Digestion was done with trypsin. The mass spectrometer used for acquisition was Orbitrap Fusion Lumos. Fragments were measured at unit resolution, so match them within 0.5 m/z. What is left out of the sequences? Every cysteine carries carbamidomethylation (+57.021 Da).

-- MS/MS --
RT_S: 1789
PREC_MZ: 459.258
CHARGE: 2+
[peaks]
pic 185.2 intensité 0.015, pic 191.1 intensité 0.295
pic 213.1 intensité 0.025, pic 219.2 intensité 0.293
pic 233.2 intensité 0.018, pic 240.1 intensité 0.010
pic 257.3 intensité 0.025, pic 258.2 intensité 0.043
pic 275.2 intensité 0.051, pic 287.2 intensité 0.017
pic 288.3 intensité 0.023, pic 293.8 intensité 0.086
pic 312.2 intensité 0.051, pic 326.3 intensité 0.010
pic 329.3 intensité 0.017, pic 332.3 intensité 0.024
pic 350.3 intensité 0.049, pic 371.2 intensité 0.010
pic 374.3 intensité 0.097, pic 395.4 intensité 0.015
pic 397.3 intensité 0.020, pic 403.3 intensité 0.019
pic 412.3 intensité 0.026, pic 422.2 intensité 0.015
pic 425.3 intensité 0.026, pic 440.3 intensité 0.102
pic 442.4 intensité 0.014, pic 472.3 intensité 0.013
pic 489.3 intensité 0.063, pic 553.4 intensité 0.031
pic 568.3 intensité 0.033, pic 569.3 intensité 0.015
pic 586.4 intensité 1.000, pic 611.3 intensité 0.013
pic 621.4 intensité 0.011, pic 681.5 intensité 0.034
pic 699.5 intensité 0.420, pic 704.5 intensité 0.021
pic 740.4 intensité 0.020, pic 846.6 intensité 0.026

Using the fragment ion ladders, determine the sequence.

For the precursor at m/z 459.258 in charge state 2+, the neutral mass is 916.501 Da.

For the y series, read from the C-terminus and start from water plus a proton (19.018):
y2 275.2: +256.2 = a mass that would fit K/Q + K/Q
y3 374.3: +99.1 = V
y4 489.3: +115.0 = D
y5 586.4: +97.1 = P
y6 699.5: +113.1 = L/I
y7 846.6: +147.1 = F
Difference between MH+ and the last y ion: 70.9 = A

Series: b; read from: N-terminus; start: a proton (1.007):
b2 219.2: +218.2 = tentatively A + F, or A + M(+15.99), or M + S, order unknown
b3 332.3: +113.1 = L/I

What the steps support is AFLPDV<256.2>; they leave the rest open. Leu and Ile weigh the same, so both are written L.

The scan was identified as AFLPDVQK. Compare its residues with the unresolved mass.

Gap 256.2 -> QK (256.154)
Total: 916.502 Da calculated, 916.501 Da from the precursor.

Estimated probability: 0.99
Marked peaks: 191.1 -> a2, 219.2 -> b2, 257.3 -> y2-18, 258.2 -> y2-17, 275.2 -> y2, 293.8 -> y5^2+, 332.3 -> b3, 350.3 -> y6^2+, 374.3 -> y3, 412.3 -> b4-17, 489.3 -> y4, 568.3 -> y5-18, 586.4 -> y5, 681.5 -> y6-18, 699.5 -> y6, 846.6 -> y7